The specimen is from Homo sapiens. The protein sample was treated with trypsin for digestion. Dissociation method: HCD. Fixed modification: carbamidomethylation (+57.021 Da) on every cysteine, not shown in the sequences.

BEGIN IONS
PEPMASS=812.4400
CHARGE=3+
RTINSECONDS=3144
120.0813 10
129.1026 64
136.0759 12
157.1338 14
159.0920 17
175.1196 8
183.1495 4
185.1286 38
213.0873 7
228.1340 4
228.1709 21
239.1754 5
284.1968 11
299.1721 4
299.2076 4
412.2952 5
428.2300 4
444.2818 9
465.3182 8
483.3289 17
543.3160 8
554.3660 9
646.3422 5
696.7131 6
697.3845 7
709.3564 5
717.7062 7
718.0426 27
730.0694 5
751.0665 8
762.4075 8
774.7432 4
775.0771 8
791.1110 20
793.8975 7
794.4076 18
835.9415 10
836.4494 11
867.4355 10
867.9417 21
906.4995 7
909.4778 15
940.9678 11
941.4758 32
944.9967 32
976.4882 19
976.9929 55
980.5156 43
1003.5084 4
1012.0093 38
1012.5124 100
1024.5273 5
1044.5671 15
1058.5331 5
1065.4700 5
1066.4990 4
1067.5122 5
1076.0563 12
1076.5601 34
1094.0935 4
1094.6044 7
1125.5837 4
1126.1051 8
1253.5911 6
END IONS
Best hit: LAVKAAFFGLLGYSLYWM[Oxidation]GRR (confidence 99%)
Modifications: oxidation on M18
Chemical formula: C117H175N29O26S
Error: -0.1 ppm
Matched intensity: 71%
Source protein: TraB domain-containing protein (TRABD, Q9H4I3)
Location: 332-352
Stretches of unproven order: G9-L10, L11-R20
Peak assignments:
m/z 175.1196: y1+
m/z 709.3564: y11++
m/z 794.4076: y13++
m/z 867.9417: y14++
m/z 941.4758: y15++
m/z 976.9929: y16++
m/z 1012.5124: y17++
m/z 1076.5601: y18++
m/z 718.0426: y18+++
m/z 1126.1051: y19++
m/z 751.0665: y19+++
m/z 774.7432: y20+++
m/z 185.1286: b2+
m/z 284.1968: b3+
m/z 412.2952: b4+
m/z 483.3289: b5+
m/z 554.3660: b6+
m/z 1067.5122: y8-NH3+
m/z 762.4075: y13-CH4SO++
m/z 835.9415: y14-CH4SO++
m/z 909.4778: y15-CH4SO++
m/z 944.9967: y16-CH4SO++
m/z 980.5156: y17-CH4SO++
m/z 1003.5084: y17-H2O++
m/z 1044.5671: y18-CH4SO++
m/z 1094.0935: y19-CH4SO++
m/z 465.3182: b5-H2O+
m/z 157.1338: a2+
m/z 791.1110: precursor-CH4SO+++
m/z 228.1709: internal-VK
m/z 299.2076: internal-AVK
m/z 120.0813: immonium F
m/z 136.0759: immonium Y
m/z 159.0920: immonium W
m/z 775.0771: y20+++ iso1
m/z 836.4494: y14-CH4SO++ iso1
m/z 1094.6044: y19-CH4SO++ iso1